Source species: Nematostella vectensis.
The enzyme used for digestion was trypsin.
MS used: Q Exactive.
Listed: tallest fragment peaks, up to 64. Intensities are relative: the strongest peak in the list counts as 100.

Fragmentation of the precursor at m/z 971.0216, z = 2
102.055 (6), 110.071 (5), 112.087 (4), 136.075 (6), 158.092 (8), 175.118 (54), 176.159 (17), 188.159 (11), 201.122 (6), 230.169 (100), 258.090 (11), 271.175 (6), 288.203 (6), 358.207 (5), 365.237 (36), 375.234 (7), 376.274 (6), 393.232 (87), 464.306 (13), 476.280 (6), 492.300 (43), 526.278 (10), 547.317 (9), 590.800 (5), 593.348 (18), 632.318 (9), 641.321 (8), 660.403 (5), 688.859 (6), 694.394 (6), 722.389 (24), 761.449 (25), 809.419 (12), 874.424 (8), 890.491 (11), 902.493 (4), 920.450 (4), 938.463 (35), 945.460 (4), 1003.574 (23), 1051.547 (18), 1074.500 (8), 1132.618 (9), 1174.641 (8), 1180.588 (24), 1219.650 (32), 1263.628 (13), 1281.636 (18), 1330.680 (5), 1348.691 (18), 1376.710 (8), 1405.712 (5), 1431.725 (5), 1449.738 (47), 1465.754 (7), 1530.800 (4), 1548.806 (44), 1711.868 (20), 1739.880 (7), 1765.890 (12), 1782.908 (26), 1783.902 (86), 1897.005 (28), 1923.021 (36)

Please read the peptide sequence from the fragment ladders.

Precursor neutral mass is 1940.029 Da (m/z 971.0216, charge state 2+).

Take water plus a proton (19.018) as the start and read the y series from the C-terminus:
y1 175.118: +156.100 = R
y2 288.203: +113.085 = L/I
y3 375.234: +87.031 = S
y4 476.280: +101.046 = T
y5 547.317: +71.037 = A
y6 660.403: +113.086 = L/I
y7 761.449: +101.046 = T
y8 890.491: +129.042 = E
y9 1003.574: +113.083 = L/I
y10 1132.618: +129.044 = E
y11 1219.650: +87.032 = S
y12 1348.691: +129.041 = E
y13 1449.738: +101.047 = T
y14 1548.806: +99.068 = V
Last y -> MH+ (whole peptide): 392.23 = Y with the terminal +229.16

Reading the b ions from the N-terminus, with a proton (1.007) as the start:
b1 393.232: +392.225 = Y with the terminal +229.16
b2 492.300: +99.068 = V
b3 593.348: +101.048 = T
b4 722.389: +129.041 = E
b5 809.419: +87.030 = S
b6 938.463: +129.044 = E
b7 1051.547: +113.084 = L/I
b8 1180.588: +129.041 = E
b9 1281.636: +101.048 = T
b11 1465.754: +184.118 = a gap that could be A + L/I

Peptide: [TMT6plex]-YVTESELETIATSLR | calculated mass: 1940.031 Da. These steps cannot tell L from I.

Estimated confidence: near certain, 99%
Fragment assignments: 102.055 [imm(E)], 112.087 [imm(R-17)], 136.075 [imm(Y)], 158.092 [y1-17], 175.118 [y1], 201.122 [internal-VT], 230.169 [tag ion], 271.175 [y2-17], 288.203 [y2], 358.207 [y3-17], 365.237 [a1], 375.234 [y3], 393.232 [b1], 464.306 [a2], 476.280 [y4], 492.300 [b2], 547.317 [y5], 593.348 [b3], 660.403 [y6], 694.394 [a4], 722.389 [b4], 761.449 [y7], 809.419 [b5], 890.491 [y8], 920.450 [b6-18], 938.463 [b6], 1003.574 [y9], 1051.547 [b7], 1132.618 [y10], 1180.588 [b8], 1219.650 [y11], 1263.628 [b9-18], 1281.636 [b9], 1330.680 [y12-18], 1348.691 [y12], 1376.710 [b10-18], 1431.725 [y13-18], 1449.738 [y13], 1465.754 [b11], 1530.800 [y14-18], 1548.806 [y14]